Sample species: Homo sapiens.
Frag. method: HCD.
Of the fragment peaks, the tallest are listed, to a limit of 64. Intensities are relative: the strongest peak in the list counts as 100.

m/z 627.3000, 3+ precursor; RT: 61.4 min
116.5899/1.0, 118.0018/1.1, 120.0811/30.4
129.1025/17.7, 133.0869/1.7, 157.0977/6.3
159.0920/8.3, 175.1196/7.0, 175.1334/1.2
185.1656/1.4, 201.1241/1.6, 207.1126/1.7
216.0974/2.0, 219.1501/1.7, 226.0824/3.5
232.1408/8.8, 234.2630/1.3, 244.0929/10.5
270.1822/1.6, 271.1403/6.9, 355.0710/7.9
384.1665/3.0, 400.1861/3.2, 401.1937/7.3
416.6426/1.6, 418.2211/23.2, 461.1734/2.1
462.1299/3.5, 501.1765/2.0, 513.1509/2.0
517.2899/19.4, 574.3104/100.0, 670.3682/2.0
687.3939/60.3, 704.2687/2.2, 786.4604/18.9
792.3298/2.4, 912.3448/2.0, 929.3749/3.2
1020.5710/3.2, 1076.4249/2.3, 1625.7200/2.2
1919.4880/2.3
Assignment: VNEC[Carbamidomethyl]DIESFVLGVWGR [strong]
Mods: carbamidomethylation on C4; Molecular formula: C83H126N22O26S; Calculated mass: 1878.8934 Da; Species: Homo sapiens; Neutral mass: 1878.878 Da; Order not fixed by the main ion series: V1-E7, S8-F9
Labelled peaks:
175.1196	y1
232.1408	y2
418.2211	y3
517.2899	y4
574.3104	y5
687.3939	y6
786.4604	y7
1020.5710	y9
401.1937	y3-NH3
670.3682	y6-NH3
929.3749	b8-H2O
129.1025	internal-GV-CO
157.0977	internal-GV
216.0974	internal-NE-CO
226.0824	internal-NE-H2O
244.0929	internal-NE
270.1822	internal-VLG
120.0811	imm. F
159.0920	imm. W